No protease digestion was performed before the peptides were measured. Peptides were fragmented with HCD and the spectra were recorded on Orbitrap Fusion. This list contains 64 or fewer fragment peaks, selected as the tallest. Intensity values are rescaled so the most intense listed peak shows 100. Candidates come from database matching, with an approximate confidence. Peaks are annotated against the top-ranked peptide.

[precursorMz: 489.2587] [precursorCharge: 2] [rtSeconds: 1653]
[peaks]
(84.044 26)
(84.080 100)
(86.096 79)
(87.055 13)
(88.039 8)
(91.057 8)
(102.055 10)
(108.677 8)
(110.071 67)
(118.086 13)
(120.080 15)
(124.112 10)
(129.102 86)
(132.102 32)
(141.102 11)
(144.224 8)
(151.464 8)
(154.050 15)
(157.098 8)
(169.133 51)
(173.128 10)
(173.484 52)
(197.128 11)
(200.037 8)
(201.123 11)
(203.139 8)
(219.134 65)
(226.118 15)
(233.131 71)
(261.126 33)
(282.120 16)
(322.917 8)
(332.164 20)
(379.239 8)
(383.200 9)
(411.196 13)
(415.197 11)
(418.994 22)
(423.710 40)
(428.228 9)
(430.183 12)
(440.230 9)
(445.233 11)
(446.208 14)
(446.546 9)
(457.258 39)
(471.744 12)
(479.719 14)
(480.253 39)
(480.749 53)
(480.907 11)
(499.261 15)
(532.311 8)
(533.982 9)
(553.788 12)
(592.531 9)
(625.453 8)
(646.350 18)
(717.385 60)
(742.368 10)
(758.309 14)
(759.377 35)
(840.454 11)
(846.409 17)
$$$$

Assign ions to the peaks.
132.10  y1
219.13  y2
532.31  y5
646.35  y6
717.39  y7
261.13  b2
332.16  b3
446.21  b4
759.38  b7
846.41  b8
423.71  b8++
201.12  y2-H2O
197.13  b2-CH4SO
415.20  b8-NH3++
233.13  a2
457.26  precursor-CH4SO++
480.25  precursor-H2O++
480.75  precursor-NH3++
428.23  ANKN internal
84.08  immonium K-NH3
86.10  immonium L/I
87.06  immonium N

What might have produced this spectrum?
M(ox)LANKNASL
Posterior probability: 0.99

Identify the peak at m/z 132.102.
The signal at m/z 132.102 corresponds to y1, namely the last residue (L), charge 1+.